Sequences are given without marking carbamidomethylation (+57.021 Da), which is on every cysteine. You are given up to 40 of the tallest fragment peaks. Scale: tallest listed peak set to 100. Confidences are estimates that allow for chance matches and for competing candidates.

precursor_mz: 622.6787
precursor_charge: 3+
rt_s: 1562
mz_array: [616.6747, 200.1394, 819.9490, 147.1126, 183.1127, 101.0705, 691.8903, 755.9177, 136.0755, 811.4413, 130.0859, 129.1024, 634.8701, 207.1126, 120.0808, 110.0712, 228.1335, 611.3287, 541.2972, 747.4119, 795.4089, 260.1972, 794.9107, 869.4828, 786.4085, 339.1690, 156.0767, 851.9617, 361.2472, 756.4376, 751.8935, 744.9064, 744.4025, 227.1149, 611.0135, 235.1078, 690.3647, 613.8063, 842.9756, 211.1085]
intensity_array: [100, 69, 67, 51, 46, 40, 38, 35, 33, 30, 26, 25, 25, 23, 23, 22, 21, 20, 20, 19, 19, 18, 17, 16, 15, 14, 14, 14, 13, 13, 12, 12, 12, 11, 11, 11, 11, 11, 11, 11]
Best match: QVQQNSLHRDSLVTLK
Match probability: 0.99
Alternative assignments: none in contention
Elemental formula: C79H136N26O26
Calculated mass: 1865.0119 Da
Error: +1.3 ppm
Source protein: Intersectin-1 (ITSN1, Q15811)
Location: 554-569
Protein's organism: Homo sapiens
Identified fragments: 101.0705 a1; 110.0712 immonium H; 129.1024 y1-18; 130.0859 y1-17; 147.1126 y1; 200.1394 a2; 211.1085 b2-17; 228.1335 b2; 260.1972 y2; 339.1690 b3-17; 361.2472 y3; 616.6747 prec-18(3+); 634.8701 y11(2+); 691.8903 y12(2+); 747.4119 y13-17(2+); 755.9177 y13(2+); 794.9107 b14-18(2+); 795.4089 b14-17(2+); 811.4413 y14-17(2+); 819.9490 y14(2+); 869.4828 y15(2+)

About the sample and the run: The sample was sourced from Homo sapiens. The protein sample was treated with trypsin for digestion. The experiment used HCD for fragmentation.